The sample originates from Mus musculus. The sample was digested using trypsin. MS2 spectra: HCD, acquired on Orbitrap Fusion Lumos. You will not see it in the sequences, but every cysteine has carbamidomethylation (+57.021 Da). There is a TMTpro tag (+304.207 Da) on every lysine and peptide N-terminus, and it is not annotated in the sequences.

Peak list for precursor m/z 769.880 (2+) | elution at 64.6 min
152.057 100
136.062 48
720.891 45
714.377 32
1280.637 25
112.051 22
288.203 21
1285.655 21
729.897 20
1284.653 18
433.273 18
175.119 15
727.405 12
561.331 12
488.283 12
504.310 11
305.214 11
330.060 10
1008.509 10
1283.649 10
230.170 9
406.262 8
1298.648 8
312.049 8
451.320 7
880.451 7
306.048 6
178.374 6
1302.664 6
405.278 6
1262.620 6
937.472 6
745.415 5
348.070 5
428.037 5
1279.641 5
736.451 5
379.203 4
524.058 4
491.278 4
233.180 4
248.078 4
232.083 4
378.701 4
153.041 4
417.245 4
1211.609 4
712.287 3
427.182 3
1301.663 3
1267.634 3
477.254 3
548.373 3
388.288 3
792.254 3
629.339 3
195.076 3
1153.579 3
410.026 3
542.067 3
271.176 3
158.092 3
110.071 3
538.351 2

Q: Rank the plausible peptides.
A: QAGPS(+79.97)PEAELR 99%

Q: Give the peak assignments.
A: y1-NH3+ at 158.092, y1+ at 175.119, y2-NH3+ at 271.176, y2+ at 288.203, intact tag at 305.214, a1+ at 405.278, y3+ at 417.245, int. PEAE at 427.182, b1+ at 433.273, y4+ at 488.283, b2+ at 504.310, b3+ at 561.331, y6+ at 714.377, precursor-H3PO4++ at 720.891, b5-H3PO4+ at 727.405, y8-H3PO4+ at 880.451, y9-H3PO4+ at 937.472, y10-H3PO4+ at 1008.509, b9-H3PO4+ at 1153.579

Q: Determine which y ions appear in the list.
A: y1, y2, y3, y4 and y6.